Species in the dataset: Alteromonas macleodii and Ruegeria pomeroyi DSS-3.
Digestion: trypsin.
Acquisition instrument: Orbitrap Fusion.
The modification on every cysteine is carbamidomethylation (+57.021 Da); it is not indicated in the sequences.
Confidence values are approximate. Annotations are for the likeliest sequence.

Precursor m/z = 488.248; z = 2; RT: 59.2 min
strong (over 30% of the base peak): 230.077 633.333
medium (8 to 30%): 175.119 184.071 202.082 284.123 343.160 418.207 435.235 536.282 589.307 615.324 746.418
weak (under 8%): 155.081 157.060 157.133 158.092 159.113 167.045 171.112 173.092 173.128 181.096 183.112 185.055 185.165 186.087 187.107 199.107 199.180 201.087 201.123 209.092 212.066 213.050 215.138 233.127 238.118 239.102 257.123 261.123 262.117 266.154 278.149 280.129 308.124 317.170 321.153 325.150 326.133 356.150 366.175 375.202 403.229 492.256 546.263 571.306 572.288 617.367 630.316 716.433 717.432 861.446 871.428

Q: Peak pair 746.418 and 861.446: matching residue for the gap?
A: Delta = 115.028; match: aspartate (D) (residue mass 115.027).

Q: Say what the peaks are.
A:
  175.119 y1 +R
  435.235 y3 +PY
  536.282 y4 +T
  633.333 y5 +P
  317.170 y5(2+)
  746.418 y6 +L
  861.446 y7 +D
  230.077 b2 +ND
  343.160 b3 +L
  158.092 y1-17
  321.153 y2-17
  418.207 y3-17
  615.324 y5-18
  212.066 b2-18
  213.050 b2-17
  325.150 b3-18
  326.133 b3-17
  202.082 a2
  171.112 int(PT-28)
  181.096 int(PT-18)
  199.107 int(PT)
  233.127 int(PY-28)
  261.123 int(PY)

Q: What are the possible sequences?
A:
* NDLPTPYR - 99%

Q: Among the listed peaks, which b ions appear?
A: b2 and b3.

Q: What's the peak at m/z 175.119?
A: Identity of m/z 175.119: y1 - the last residue (R), charge 1+.

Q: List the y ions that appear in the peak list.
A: y1, y3, y4, y5, y6 and y7.

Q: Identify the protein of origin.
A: Histidine--tRNA ligase (hisS, Q5LVN3, Ruegeria pomeroyi), residues 107 to 114.